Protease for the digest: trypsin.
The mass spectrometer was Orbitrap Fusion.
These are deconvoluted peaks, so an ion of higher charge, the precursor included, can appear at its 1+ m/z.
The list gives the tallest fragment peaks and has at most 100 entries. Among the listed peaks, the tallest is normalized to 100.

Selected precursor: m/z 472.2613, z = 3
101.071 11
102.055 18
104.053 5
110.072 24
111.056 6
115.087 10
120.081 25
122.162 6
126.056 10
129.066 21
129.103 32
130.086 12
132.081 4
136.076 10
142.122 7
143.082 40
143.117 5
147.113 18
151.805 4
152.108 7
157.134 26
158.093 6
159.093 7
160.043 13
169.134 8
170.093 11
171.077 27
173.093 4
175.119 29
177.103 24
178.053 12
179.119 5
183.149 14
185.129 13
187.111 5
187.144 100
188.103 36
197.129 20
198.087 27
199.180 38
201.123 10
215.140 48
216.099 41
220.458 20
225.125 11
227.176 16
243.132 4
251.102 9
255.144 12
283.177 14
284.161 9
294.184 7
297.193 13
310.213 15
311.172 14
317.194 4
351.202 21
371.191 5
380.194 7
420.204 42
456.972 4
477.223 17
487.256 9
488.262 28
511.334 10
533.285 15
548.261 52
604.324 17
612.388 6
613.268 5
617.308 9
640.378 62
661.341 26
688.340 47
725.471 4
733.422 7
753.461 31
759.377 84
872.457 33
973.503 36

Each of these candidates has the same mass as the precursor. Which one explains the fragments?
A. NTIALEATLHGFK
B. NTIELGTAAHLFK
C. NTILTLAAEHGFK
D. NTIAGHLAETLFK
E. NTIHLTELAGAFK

Candidate C.

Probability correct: 99%
Peak assignments:
m/z 759.377: y7
m/z 688.340: y6
m/z 216.099: b2
m/z 188.103: a2
m/z 973.503: y9
m/z 872.457: y8
m/z 129.103: y1-H2O
m/z 488.262: y4
m/z 198.087: b2-H2O
m/z 120.081: F immonium
m/z 110.072: H immonium
m/z 351.202: y3
m/z 102.055: E immonium
m/z 147.113: y1
m/z 311.172: b3-H2O
m/z 130.086: y1-NH3
m/z 617.308: y5
m/z 487.256: y9(2+)
m/z 294.184: y2
m/z 380.194: y7(2+)
m/z 371.191: y7-H2O(2+)